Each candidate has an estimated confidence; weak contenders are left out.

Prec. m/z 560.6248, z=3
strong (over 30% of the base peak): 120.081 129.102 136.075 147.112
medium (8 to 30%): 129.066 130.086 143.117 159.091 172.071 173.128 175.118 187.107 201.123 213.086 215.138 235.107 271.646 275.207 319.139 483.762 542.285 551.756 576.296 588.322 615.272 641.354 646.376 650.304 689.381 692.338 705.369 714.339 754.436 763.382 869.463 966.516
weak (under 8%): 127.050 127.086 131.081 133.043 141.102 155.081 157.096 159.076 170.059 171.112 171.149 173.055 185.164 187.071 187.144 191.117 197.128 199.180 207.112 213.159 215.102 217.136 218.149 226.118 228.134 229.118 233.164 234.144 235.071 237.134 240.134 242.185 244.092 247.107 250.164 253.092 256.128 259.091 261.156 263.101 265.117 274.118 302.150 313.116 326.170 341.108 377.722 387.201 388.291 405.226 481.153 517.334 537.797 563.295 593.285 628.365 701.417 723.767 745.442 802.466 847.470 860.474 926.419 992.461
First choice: KQGDEGVPDLVHVMR
P(correct): 0.99
Modified residues: none
Formula: C71H118N22O23S
Precursor error: +3.9 ppm
Matched intensity: 26%
Bonds covered: 8 of 14
Protein: Protein phosphatase 1A (PPM1A, A0A671WF98)
Species: Sparus aurata
Measured neutral mass: 1678.853 Da
Order not shown by the fragments: K1-G6, V13-M14
What each peak is: b(2)-H2O²⁺ 120.081, y(1) 175.118, b(2)-NH3 240.134, y(4)²⁺ 271.646, int PDL 326.170, y(6)²⁺ 377.722, y(3) 405.226, y(8)²⁺ 483.762, y(4) 542.285, b(6) 615.272, y(5) 641.354, b(7) 714.339, y(6) 754.436, y(7) 869.463, b(9) 926.419, y(8) 966.516

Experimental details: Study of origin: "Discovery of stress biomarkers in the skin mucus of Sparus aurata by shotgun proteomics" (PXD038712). Species: Sparus aurata. Sample conditions: material: skin mucus; treatment: hypoxia. Proteolysis: trypsin. The mass spectrometer used for acquisition was Q Exactive.